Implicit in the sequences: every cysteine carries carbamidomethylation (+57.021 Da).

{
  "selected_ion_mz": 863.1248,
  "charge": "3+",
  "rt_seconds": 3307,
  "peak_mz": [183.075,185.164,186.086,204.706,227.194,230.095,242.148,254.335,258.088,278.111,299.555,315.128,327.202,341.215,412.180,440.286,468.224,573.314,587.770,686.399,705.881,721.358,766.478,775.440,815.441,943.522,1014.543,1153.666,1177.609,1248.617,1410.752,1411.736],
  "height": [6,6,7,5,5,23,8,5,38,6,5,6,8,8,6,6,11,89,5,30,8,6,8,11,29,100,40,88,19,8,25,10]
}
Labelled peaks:
mz,ion
573.314,y5
686.399,y6
815.441,y7
1014.543,y9
1177.609,y10
1248.617,y11
242.148,b3
341.215,b4
440.286,b5
766.478,b9
1410.752,b16
186.086,int QG
327.202,int VGGL
Rank 1: AIGVVGGLVQGTSEAAYAQELPGLMR, 0.90
Modified residues: none
Theoretical neutral mass: 2586.3476 Da
Precursor mass error: +1.9 ppm
Explained intensity: 45%
Backbone bonds with an ion: 10 of 25
Neutral mass: 2586.353 Da
Residues whose order the peaks leave open: A1-G3, G6-V9, Q10-A15, A18-Q19, P22-R26

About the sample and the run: Sample source (organism): Toxoplasma gondii GT1. Protein digestion was performed with trypsin. Acquisition instrument: Q Exactive Plus.